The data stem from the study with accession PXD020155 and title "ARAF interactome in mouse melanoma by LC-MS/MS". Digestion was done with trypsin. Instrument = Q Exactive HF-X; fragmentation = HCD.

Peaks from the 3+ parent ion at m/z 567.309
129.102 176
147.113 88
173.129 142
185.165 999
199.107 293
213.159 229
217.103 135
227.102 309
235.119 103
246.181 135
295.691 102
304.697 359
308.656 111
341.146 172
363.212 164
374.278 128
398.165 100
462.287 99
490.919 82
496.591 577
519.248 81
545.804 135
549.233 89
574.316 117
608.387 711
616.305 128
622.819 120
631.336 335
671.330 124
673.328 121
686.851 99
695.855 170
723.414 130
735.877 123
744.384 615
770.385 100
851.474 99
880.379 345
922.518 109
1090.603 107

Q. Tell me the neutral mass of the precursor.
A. The calculation (m/z − 1.00728) × 3 returns 1698.905 Da.

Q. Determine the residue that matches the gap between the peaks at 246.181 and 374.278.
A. The residue mass of lysine (K) is 128.095, which matches the gap of 128.097.

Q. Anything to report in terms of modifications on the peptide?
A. Nope.

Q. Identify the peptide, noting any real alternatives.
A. VIPENGPAAQDPHKVK
Conf.: very strong, 99%

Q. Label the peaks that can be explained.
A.
m/z 185.165: a2
m/z 608.387: y5
m/z 744.384: y14²⁺
m/z 496.591: y14³⁺
m/z 304.697: y5²⁺
m/z 631.336: y12²⁺
m/z 227.102: PE internal
m/z 199.107: PE-CO internal
m/z 213.159: b2
m/z 129.102: y1-H2O
m/z 341.146: PEN internal
m/z 695.855: y13²⁺
m/z 363.212: PHK internal
m/z 545.804: y10²⁺
m/z 246.181: y2
m/z 723.414: y6
m/z 374.278: y3
m/z 735.877: y14-NH3²⁺
m/z 622.819: y12-NH3²⁺
m/z 574.316: y11²⁺
m/z 922.518: y8
m/z 1090.603: y10
m/z 235.119: PH internal
m/z 398.165: PENG internal
m/z 686.851: y13-H2O²⁺
m/z 851.474: y7
m/z 147.113: y1